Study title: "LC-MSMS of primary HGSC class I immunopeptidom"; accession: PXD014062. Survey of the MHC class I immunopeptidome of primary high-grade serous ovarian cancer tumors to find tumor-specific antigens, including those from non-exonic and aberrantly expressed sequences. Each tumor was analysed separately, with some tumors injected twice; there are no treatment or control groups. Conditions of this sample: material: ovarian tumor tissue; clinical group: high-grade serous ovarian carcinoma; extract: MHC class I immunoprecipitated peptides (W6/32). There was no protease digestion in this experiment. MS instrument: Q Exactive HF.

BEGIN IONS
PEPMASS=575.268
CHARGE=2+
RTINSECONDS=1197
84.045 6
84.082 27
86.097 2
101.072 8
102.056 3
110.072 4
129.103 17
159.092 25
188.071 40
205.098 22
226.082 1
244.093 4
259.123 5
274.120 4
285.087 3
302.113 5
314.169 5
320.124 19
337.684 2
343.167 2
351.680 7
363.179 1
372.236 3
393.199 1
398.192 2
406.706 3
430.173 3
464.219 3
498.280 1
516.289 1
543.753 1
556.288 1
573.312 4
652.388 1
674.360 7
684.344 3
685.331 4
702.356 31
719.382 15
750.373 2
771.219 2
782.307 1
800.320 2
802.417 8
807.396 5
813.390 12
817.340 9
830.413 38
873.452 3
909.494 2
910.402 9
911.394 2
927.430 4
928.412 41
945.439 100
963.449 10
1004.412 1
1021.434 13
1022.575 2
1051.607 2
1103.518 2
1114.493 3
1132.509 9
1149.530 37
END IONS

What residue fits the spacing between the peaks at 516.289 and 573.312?
They sit 57.023 apart, and that matches glycine (G) (residue mass 57.021).

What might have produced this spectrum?
KSRGSGEQDW
Confidence in the match: 99%
Not ruled out: none

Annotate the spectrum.
* 945.439 = b9+
* 928.412 = b9-NH3+
* 830.413 = b8+
* 1149.530 = precursor+
* 702.356 = b7+
* 84.082 = imm K-NH3
* 159.092 = imm W
* 205.098 = y1+
* 320.124 = y2+
* 1021.434 = y9+
* 813.390 = b8-NH3+
* 802.417 = a8+
* 101.072 = imm Q
* 351.680 = b7++
* 674.360 = a7+
* 84.045 = imm E-H2O
* 302.113 = y2-H2O+
* 685.331 = b7-NH3+
* 244.093 = int. QD
* 927.430 = b9-H2O+
* 573.312 = b6+
* 464.219 = b9-H2O++
* 102.056 = imm E
* 684.344 = b7-H2O+
* 430.173 = y3-H2O+
* 406.706 = b8-H2O++
* 372.236 = b3+
* 343.167 = b7-NH3++
* 556.288 = b6-NH3+
* 1004.412 = y9-NH3+
* 498.280 = b5-H2O+
* 516.289 = b5+

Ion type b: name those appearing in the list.
b3, b5, b6, b7, b8 and b9.

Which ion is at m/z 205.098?
The m/z 205.098 peak is y1+, meaning the last residue (W), charge 1+.

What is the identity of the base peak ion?
At m/z 945.439: b9+, corresponding to the first 9 residues (KSRGSGEQD), charge 1+.